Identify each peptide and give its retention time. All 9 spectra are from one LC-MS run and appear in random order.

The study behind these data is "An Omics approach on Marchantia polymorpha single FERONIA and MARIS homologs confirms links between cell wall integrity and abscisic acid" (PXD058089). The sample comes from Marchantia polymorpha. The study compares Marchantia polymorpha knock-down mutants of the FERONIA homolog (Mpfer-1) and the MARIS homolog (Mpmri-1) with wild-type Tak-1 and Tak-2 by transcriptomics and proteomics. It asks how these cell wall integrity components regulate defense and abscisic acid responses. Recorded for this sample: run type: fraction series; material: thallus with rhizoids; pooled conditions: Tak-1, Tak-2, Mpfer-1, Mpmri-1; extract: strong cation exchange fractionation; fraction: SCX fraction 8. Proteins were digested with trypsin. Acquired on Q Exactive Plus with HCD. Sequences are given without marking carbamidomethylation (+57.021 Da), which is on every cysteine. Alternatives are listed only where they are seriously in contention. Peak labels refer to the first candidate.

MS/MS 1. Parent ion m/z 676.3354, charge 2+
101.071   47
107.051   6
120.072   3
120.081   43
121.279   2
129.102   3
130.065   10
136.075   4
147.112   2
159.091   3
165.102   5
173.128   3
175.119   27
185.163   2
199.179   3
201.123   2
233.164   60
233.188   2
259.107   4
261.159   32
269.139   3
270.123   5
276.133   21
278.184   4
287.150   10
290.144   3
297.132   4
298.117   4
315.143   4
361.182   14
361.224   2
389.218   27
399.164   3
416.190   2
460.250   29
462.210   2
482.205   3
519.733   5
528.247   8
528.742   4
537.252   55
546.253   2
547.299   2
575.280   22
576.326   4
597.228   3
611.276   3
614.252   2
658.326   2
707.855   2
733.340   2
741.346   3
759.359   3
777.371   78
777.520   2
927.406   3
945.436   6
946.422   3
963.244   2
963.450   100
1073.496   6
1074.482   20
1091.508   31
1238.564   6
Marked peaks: immonium Q 101.071; immonium F 120.081; immonium W 159.091; y1+ 175.119; a2+ 233.164; b2+ 261.159; internal-FQ 276.133; internal-QW-CO 287.150; y2+ 290.144; internal-QW 315.143; y3+ 361.182; a3+ 361.224; b3+ 389.218; internal-QWT 416.190; y4+ 460.250; internal-FQW 462.210; y9-H2O++ 537.252; y9++ 546.253; y5+ 575.280; y10-NH3++ 611.276; y7-H2O+ 759.359; y7+ 777.371; y8-H2O+ 945.436; y8-NH3+ 946.422; y8+ 963.450; y9-H2O+ 1073.496; y9-NH3+ 1074.482; y9+ 1091.508
Rank 1: LFQWTTDVADR - 0.99
Elution time: 78.3 minutes

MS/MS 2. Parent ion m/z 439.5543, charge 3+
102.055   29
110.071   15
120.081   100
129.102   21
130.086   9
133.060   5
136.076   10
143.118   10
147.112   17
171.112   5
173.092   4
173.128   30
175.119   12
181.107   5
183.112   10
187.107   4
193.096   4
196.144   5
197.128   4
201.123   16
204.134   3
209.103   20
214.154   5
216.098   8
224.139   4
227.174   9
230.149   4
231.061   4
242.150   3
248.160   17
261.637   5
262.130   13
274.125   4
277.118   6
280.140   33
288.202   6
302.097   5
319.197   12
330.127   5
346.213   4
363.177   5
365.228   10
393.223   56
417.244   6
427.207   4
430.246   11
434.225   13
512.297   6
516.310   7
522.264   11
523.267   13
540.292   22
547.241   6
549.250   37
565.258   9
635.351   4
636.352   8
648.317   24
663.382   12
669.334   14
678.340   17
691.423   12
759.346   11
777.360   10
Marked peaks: immonium E 102.055; immonium H 110.071; immonium F 120.081; y1-H2O+ 129.102; y1-NH3+ 130.086; y1+ 147.112; internal-AT 173.092; a2+ 181.107; b2+ 209.103; y2-H2O+ 230.149; internal-DD 231.061; y2+ 248.160; b3-H2O+ 262.130; internal-FE 277.118; b3+ 280.140; internal-DDA 302.097; y3+ 319.197; internal-VDD 330.127; a4+ 365.228; b4+ 393.223; y4+ 434.225; a5+ 512.297; b5+ 540.292; y5+ 549.250; y6+ 648.317; b6+ 669.334; y7-H2O+ 759.346; y7+ 777.360
Rank 1: HAAIFEVDDATK - 0.99
Elution time: 49.8 minutes

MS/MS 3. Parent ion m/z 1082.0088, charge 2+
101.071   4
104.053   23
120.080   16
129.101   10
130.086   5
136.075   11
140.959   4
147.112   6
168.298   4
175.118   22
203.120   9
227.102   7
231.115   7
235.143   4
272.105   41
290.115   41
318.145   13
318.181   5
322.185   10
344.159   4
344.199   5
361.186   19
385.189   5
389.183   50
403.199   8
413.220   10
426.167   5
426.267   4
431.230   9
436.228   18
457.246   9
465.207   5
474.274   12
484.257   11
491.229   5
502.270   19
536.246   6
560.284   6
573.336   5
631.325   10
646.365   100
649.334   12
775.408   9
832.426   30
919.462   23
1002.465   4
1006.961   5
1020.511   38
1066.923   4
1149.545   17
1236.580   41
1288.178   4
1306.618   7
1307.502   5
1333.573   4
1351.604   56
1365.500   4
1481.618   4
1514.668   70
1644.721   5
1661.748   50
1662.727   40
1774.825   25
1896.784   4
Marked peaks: immonium M 104.053; immonium F 120.080; immonium Y 136.075; y1+ 175.118; internal-MV-CO 203.120; internal-EP 227.102; internal-MV 231.115; b3-H2O+ 272.105; b3+ 290.115; internal-SMV 318.145; y2+ 322.185; internal-MVL 344.199; a4+ 361.186; b4+ 389.183; internal-FYD 426.167; internal-SMVL 431.230; y3+ 436.228; a5+ 474.274; b5-H2O+ 484.257; b5+ 502.270; b6-H2O+ 631.325; y5+ 646.365; b6+ 649.334; y6+ 775.408; y7+ 832.426; y8+ 919.462; y9+ 1020.511; y10+ 1149.545; y11+ 1236.580; y12+ 1351.604; y13+ 1514.668; y14-NH3+ 1644.721; y14+ 1661.748; y15+ 1774.825
Rank 1: ASMVLFYDSETSGEPLNFR - 0.99
Elution time: 88.5 minutes

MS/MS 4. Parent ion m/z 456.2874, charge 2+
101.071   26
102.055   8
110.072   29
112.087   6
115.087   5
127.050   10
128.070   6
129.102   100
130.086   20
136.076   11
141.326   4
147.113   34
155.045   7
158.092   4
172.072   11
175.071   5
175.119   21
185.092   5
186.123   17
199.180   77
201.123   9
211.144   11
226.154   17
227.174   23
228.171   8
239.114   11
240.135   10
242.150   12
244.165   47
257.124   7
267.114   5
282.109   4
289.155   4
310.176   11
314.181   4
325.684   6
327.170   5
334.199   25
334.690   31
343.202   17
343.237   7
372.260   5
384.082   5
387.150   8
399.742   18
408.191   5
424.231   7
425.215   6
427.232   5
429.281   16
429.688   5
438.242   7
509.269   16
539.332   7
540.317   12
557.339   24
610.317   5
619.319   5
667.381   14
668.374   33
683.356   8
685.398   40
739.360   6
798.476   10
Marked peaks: immonium Q 101.071; y1-H2O+ 129.102; y1-NH3+ 130.086; y1+ 147.113; internal-GK 186.123; a2+ 199.180; y2-H2O+ 226.154; b2+ 227.174; internal-LQ 242.150; y2+ 244.165; internal-QQ 257.124; internal-QGK 314.181; y6-NH3++ 334.690; y6++ 343.202; y3+ 372.260; y7++ 399.742; internal-LQQG 427.232; y4+ 429.281; b5+ 540.317; y5+ 557.339; y6-NH3+ 668.374; y6+ 685.398; y7+ 798.476
Rank 1: LLQQGKPK - 0.99
Elution time: 9.2 minutes

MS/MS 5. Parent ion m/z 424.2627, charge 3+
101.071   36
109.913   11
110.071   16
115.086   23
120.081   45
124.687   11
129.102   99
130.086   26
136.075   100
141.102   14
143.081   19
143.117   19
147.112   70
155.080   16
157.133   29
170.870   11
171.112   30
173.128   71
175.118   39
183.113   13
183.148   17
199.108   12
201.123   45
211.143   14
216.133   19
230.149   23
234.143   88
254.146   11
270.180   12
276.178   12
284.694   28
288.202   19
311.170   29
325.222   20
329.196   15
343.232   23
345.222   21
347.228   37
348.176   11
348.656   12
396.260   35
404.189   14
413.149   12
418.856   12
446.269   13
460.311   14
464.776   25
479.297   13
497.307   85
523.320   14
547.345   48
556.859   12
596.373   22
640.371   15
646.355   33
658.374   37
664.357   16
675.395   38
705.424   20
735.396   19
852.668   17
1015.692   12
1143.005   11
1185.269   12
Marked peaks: immonium Q 101.071; y1-H2O+ 129.102; y1-NH3+ 130.086; y1+ 147.112; y2-H2O+ 216.133; b2+ 230.149; y2+ 234.143; internal-PGV 254.146; b3-H2O+ 325.222; y6-H2O++ 329.196; b3+ 343.232; y3+ 347.228; internal-KLPG 396.260; y4+ 460.311; y9++ 464.776; b5-H2O+ 479.297; b5+ 497.307; y5+ 547.345; b6+ 596.373; y6-NH3+ 658.374; y6+ 675.395
Rank 1: TKLPGVQSLISK - 0.99
Elution time: 65.2 minutes

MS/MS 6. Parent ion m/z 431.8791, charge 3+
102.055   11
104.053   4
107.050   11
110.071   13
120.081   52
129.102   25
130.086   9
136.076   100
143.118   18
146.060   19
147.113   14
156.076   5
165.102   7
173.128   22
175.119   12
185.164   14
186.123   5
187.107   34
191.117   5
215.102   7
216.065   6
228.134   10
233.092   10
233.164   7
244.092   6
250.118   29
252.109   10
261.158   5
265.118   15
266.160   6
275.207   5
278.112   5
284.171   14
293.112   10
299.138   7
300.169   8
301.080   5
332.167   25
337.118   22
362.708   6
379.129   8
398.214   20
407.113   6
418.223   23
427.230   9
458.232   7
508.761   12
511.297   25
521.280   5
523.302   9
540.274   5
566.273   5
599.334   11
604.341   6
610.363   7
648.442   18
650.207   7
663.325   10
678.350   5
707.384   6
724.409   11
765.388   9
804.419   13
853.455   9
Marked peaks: immonium E 102.055; immonium H 110.071; y1-H2O+ 129.102; y1-NH3+ 130.086; immonium Y 136.076; y1+ 147.113; a2+ 250.118; y2-H2O+ 266.160; b2+ 278.112; y2+ 284.171; y6++ 362.708; y3+ 398.214; y7-H2O++ 418.223; y7++ 427.230; y8++ 508.761; y4+ 511.297; y5+ 610.363; y6-NH3+ 707.384; y6+ 724.409; y7+ 853.455
Rank 1: NYYENVLNHK - 0.99
Elution time: 48.8 minutes

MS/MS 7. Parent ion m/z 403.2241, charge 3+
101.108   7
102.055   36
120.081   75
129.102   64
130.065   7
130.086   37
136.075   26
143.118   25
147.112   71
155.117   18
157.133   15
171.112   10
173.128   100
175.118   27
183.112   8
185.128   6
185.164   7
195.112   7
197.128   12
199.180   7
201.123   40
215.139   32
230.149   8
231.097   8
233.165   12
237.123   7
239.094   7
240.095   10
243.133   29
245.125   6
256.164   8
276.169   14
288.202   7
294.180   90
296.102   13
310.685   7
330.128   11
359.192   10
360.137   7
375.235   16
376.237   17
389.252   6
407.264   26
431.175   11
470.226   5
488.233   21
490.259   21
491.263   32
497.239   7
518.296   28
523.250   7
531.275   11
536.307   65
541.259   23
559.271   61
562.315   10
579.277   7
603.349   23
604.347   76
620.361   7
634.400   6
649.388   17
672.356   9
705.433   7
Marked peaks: a1+ 101.108; immonium E 102.055; immonium F 120.081; y1-H2O+ 129.102; y1-NH3+ 130.086; y1+ 147.112; internal-AI-CO 157.133; internal-AI 185.128; internal-IE-CO 215.139; b2+ 230.149; internal-TE 231.097; internal-IE 243.133; y2-H2O+ 276.169; y2+ 294.180; internal-EEA 330.128; b3+ 359.192; internal-TEE 360.137; y3-H2O+ 389.252; y3+ 407.264; internal-TEEA 431.175; b4-H2O+ 470.226; b4+ 488.233; y4-H2O+ 518.296; b9++ 531.275; y4+ 536.307; b5-H2O+ 541.259; b5+ 559.271; y5+ 649.388; b6+ 672.356
Rank 1: KTEEAIEIFK - 0.99
Elution time: 55.4 minutes

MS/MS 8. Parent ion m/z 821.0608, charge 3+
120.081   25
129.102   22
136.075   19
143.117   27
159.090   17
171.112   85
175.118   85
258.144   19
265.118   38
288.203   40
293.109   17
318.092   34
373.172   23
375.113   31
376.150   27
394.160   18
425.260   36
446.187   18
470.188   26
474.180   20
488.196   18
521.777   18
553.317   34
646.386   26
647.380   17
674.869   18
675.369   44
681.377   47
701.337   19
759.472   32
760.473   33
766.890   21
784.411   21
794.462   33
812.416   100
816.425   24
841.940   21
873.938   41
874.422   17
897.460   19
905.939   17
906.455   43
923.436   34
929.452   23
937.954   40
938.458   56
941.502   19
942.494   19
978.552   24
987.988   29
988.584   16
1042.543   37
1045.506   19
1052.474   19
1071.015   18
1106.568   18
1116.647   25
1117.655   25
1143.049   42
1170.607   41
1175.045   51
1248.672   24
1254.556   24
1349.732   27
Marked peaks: a2+ 143.117; b2+ 171.112; y1+ 175.118; b3+ 258.144; y2+ 288.203; internal-SDD 318.092; b4+ 373.172; internal-GSDD 375.113; y3+ 425.260; b5-H2O+ 470.188; b5+ 488.196; y8++ 521.777; y4+ 553.317; y5+ 681.377; y6+ 794.462; y15-NH3++ 929.452; y15++ 937.954; y15++ M+1 938.458; y7+ 941.502; y8+ 1042.543; y9+ 1170.607
Rank 1: IGSDDVEDVM(+15.99)TLQTM(+15.99)IQQHLR - 0.99
Elution time: 84.4 minutes

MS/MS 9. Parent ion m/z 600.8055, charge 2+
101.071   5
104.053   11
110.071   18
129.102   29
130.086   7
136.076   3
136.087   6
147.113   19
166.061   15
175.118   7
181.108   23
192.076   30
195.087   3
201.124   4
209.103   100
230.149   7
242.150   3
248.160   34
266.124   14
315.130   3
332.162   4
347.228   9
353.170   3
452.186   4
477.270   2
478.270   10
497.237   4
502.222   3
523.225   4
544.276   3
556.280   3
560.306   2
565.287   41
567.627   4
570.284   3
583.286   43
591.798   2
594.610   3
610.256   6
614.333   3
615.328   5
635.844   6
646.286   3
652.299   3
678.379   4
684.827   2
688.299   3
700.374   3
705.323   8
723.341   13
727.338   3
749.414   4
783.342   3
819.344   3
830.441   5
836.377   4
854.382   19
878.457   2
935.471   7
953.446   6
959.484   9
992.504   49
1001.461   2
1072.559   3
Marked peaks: immonium M 104.053; immonium H 110.071; y1-H2O+ 129.102; y1-NH3+ 130.086; y1+ 147.113; a2+ 181.108; internal-HG 195.087; internal-SI 201.124; b2+ 209.103; y2-H2O+ 230.149; y2+ 248.160; b3+ 266.124; internal-GGEA 315.130; internal-SIM 332.162; y3+ 347.228; b8-H2O++ 353.170; b5+ 452.186; y4+ 478.270; b6+ 523.225; y11-H2O++ 556.280; y11++ 565.287; precursor-H2O++ 591.798; b7+ 610.256; y6+ 678.379; b8-H2O+ 705.323; b8+ 723.341; y7+ 749.414; b9-H2O+ 836.377; b9+ 854.382; y8+ 878.457; y9+ 935.471; b10+ 953.446; y10+ 992.504
Rank 1: AHGGEASIMVTK - 0.99
Elution time: 27.7 minutes